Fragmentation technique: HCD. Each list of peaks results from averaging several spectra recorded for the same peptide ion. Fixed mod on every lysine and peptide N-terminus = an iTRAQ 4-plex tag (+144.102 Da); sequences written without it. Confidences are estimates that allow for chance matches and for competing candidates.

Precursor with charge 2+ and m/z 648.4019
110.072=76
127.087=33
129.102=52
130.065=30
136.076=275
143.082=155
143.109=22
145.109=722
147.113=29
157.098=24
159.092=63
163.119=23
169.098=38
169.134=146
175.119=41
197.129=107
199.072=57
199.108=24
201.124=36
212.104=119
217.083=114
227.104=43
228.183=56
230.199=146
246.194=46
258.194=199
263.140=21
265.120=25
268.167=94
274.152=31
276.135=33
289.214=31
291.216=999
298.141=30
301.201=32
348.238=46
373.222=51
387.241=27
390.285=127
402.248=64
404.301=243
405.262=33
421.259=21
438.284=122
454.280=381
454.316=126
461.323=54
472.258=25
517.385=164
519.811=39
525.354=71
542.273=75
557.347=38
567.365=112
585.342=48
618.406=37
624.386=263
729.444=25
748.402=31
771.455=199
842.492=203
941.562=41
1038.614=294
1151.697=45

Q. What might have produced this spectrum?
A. LPVAFGLYK (confidence 0.99)

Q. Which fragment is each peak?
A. 291.216 y1, 454.280 y2, 567.365 y3, 624.386 y4, 771.455 y5, 941.562 y7, 1038.614 y8, 519.811 y8^2, 258.194 b1, 454.316 b3, 525.354 b4, 729.444 b6, 230.199 a1, 169.134 int PV-28, 197.129 int PV, 268.167 int PVA, 276.135 int AFG, 472.258 int PVAFG, 585.342 int PVAFGL, 136.076 imm(Y), 145.109 tag ion

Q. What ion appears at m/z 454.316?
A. That peak, m/z 454.316, is b3: the first 3 residues (LPV), charge 1+.

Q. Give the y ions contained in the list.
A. y1, y2, y3, y4, y5, y7 and y8.